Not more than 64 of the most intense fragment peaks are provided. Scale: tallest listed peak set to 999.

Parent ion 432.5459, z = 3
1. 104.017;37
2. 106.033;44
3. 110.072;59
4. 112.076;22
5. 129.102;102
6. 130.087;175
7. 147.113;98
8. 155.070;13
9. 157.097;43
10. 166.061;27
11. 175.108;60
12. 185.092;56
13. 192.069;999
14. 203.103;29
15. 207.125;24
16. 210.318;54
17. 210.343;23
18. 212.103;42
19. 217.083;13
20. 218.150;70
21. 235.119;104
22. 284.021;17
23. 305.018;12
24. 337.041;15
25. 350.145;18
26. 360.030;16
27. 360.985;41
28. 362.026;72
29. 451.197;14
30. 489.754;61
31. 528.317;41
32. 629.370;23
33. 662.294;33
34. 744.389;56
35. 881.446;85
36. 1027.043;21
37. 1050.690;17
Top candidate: TTDPHDTPNVAK
Probability: 99%
Competing matches: none in contention
Monoisotopic mass: 1294.6153 Da; Precursor mass error: +0.4 ppm; Share of listed intensity explained: 37%; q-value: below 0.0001; From protein: Cell division protein FtsX (ftsX, O34876); Protein positions: 129-140; Measured neutral mass: 1294.616 Da; Stretches of unproven order: P8-V10
Fragment assignments: y1-NH3 at 130.087, y1-H2O at 129.102, y1 at 147.113, y8 at 881.446, y2 at 218.150, y9^2 at 489.754, a2 at 175.108, immonium H at 110.072, y7 at 744.389, b2-H2O at 185.092, y5 at 528.317, PHDTPN internal at 662.294, b2 at 203.103, y6 at 629.370, DPH internal at 350.145, TDPH internal at 451.197

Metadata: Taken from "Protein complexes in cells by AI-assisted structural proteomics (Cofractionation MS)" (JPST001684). The sample is from Bacillus subtilis subsp. subtilis str. 168. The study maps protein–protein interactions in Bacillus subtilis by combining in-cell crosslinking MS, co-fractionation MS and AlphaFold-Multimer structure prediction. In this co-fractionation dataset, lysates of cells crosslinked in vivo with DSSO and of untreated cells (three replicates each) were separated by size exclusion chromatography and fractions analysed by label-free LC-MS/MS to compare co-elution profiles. Conditions of this sample: strain: 168. Protease for the digest: trypsin. Run on Q Exactive.